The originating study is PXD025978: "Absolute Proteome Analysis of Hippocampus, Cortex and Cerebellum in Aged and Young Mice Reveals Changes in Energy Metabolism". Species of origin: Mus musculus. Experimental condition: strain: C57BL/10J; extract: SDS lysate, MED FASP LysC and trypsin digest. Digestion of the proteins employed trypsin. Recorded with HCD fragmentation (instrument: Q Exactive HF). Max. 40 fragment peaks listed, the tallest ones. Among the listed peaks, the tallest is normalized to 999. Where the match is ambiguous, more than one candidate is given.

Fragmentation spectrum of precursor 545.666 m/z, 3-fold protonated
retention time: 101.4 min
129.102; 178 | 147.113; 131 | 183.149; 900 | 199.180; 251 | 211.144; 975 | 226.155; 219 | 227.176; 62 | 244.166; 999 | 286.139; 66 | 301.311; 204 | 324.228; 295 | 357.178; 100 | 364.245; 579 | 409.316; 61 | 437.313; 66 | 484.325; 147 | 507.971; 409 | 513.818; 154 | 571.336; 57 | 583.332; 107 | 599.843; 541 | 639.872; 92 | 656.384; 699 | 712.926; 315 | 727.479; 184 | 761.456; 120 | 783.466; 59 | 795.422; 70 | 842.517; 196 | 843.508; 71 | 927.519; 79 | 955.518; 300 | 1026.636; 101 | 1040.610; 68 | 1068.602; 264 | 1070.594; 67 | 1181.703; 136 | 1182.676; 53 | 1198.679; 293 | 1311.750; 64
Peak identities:
| m/z | ion |
|---|---|
| 129.102 | y1-H2O |
| 147.113 | y1 |
| 183.149 | a2 |
| 199.180 | LI-CO internal |
| 211.144 | b2 |
| 226.155 | y2-H2O |
| 227.176 | LI internal |
| 244.166 | y2 |
| 286.139 | IGD internal |
| 324.228 | b3 |
| 357.178 | IGDA internal |
| 364.245 | y6++ |
| 409.316 | a4 |
| 437.313 | b4 |
| 484.325 | LRTI internal |
| 507.971 | y14+++ |
| 513.818 | y9++ |
| 571.336 | y10++ |
| 599.843 | y11++ |
| 639.872 | b12++ |
| 656.384 | y12++ |
| 712.926 | y13++ |
| 727.479 | y6 |
| 761.456 | y14++ |
| 842.517 | y7 |
| 1026.636 | y9 |
| 1198.679 | y11 |
| 1311.750 | y12 |
Interpretation: LPLIGDAIDLRTIPK, firm, 99%
PTMs: none
Elemental formula: C75H131N19O21
Calculated monoisotopic mass: 1633.9767 Da
Intensity explained: 85%
Bonds covered: 11 of 14
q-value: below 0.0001
Source protein: Protein piccolo (Pclo, Q9QYX7)
Taxon: Mus musculus
Observed mass: 1633.976 Da